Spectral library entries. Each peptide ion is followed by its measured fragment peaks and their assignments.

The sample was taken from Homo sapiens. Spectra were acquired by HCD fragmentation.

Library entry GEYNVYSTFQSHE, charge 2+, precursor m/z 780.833
- 110.07 (15) (immonium H),
- 120.08 (13) (immonium F),
- 129.10 (9),
- 130.09 (6),
- 136.08 (81) (immonium Y),
- 136.08 (8),
- 147.11 (13),
- 159.08 (7) (a2),
- 175.12 (11),
- 186.12 (11),
- 187.07 (11) (b2),
- 201.12 (9),
- 225.10 (9) (SH internal),
- 233.09 (8),
- 261.09 (8),
- 278.11 (62) (YN internal),
- 285.12 (42) (y2),
- 294.95 (24),
- 298.11 (7),
- 332.16 (6),
- 350.13 (10) (b3),
- 354.14 (8) (y3-18),
- 372.15 (36) (y3),
- 383.16 (8),
- 419.16 (8),
- 435.49 (9),
- 447.15 (8) (b4-17),
- 464.18 (8) (b4),
- 483.19 (8) (y4-17),
- 500.22 (10) (y4),
- 518.22 (28),
- 546.22 (14) (b5-17),
- 647.28 (24) (y5),
- 653.37 (7),
- 667.34 (10),
- 748.32 (13) (y6),
- 750.90 (7),
- 835.36 (55) (y7),
- 980.41 (15) (y8-18),
- 998.42 (100) (y8)
Confidence: 0.99